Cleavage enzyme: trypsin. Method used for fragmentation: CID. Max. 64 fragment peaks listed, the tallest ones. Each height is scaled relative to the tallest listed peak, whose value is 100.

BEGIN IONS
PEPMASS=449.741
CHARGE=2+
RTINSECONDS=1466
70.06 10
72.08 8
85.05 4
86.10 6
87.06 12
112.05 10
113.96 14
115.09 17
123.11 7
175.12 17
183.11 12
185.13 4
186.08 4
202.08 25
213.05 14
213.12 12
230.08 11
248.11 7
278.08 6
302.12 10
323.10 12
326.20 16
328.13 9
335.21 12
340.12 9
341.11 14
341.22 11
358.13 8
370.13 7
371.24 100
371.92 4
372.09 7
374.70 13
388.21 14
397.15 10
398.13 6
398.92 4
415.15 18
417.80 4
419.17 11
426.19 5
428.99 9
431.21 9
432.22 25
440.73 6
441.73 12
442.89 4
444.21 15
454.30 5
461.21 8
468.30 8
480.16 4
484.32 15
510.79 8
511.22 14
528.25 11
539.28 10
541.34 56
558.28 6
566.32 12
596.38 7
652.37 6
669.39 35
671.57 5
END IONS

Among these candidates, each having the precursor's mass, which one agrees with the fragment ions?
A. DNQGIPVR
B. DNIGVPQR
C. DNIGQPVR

Option A, DNQGIPVR. b and y ions with a match: 9 for A, 4 for B and 5 for C.

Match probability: 99%
Identified fragments: 175.12 -> y1, 371.24 -> y3, 484.32 -> y4, 541.34 -> y5, 669.39 -> y6, 335.21 -> y6^2+, 230.08 -> b2, 358.13 -> b3, 415.15 -> b4, 652.37 -> y6-NH3, 213.05 -> b2-NH3, 340.12 -> b3-H2O, 341.11 -> b3-NH3, 397.15 -> b4-H2O, 398.13 -> b4-NH3, 511.22 -> b5-NH3, 202.08 -> a2, 440.73 -> precursor-H2O^2+, 186.08 -> int QG, 70.06 -> P immonium, 72.08 -> V immonium, 86.10 -> L/I immonium, 87.06 -> N immonium